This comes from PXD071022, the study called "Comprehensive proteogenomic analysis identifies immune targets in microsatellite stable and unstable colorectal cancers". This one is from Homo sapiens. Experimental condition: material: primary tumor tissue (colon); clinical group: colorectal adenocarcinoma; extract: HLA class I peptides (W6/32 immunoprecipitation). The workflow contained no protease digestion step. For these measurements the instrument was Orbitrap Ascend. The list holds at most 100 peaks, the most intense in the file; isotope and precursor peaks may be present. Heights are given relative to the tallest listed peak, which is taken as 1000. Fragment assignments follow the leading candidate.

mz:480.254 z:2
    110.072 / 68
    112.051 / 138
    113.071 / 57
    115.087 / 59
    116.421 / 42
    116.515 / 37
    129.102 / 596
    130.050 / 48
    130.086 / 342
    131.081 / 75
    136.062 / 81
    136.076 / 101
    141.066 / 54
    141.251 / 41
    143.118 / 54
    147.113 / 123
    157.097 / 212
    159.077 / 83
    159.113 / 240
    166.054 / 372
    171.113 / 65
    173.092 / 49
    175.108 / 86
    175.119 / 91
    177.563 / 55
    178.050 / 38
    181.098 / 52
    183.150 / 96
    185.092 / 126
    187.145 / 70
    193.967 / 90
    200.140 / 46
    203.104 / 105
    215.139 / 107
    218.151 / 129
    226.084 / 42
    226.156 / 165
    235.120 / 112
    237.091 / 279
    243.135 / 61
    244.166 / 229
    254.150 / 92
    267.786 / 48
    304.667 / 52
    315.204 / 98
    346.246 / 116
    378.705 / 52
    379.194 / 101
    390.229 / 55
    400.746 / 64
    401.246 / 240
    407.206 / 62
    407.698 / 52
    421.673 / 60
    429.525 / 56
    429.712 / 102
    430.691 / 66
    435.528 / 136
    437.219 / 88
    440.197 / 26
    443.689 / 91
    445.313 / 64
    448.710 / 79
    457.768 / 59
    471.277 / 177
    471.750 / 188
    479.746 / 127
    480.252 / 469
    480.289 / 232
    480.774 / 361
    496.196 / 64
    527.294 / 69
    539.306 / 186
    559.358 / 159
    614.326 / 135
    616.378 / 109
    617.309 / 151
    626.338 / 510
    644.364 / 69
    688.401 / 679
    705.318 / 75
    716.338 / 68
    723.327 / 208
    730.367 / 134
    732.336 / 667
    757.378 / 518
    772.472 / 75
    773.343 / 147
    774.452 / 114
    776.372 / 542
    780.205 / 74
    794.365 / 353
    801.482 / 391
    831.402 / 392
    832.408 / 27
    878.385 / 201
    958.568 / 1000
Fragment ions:
129.102: y1-H2O+
130.086: y1-NH3+
147.113: y1+
226.156: y2-H2O+
244.166: y2+
315.204: y3+
480.252: parent++
617.309: y6+
716.338: b7+
732.336: y7+
831.402: y8+
832.408: y8+ M+1
Matches:
* KVDGMNAPK - 99%
Modifications: none; Chemical formula: C40H70N12O13S; Calculated monoisotopic mass: 958.4906 Da; Bond coverage: 6 of 8; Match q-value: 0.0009; Protein's organism: Homo sapiens; Neutral mass: 958.493 Da; Order taken from the database: G4-N6